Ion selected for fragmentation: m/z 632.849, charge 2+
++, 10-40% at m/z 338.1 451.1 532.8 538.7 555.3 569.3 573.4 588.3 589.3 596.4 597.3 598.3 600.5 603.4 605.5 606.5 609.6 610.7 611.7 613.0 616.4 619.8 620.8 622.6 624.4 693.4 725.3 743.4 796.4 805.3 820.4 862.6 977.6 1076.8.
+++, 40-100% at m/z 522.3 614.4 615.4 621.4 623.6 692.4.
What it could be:
- TSVDGLAVALYR, 0.99
Modifications: none; Chemical formula: C56H93N15O18; Monoisotopic mass: 1263.6823 Da; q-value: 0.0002; Measured neutral mass: 1263.683 Da; Residues the ladder does not order: T1-S2, G5-L6, A9-L10, Y11-R12
Peak labels:
338.1,y2
522.3,y4
555.3,b6-H2O
573.4,b6
603.4,y5-H2O
621.4,y5
623.6,p-H2O^2+
692.4,y6
693.4,y6 M+1
725.3,b8-H2O
743.4,b8
796.4,b9-H2O
862.6,y8
977.6,y9
1076.8,y10

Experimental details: The specimen is from Haloferax volcanii. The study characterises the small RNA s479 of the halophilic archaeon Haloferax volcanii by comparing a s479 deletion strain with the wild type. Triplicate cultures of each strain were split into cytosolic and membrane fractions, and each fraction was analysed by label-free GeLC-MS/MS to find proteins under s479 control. Conditions of this sample: strain: H66; genotype: wild type; material: cells; extract: cytosolic fraction; medium: Hv-Ca medium with uracil; time: exponential phase (OD650 0.6-0.74). Digestion: trypsin. The fragmentation method was CID, and the measurements were made on LTQ Orbitrap Velos. Fragment masses are of low resolution, good to about 0.5 m/z.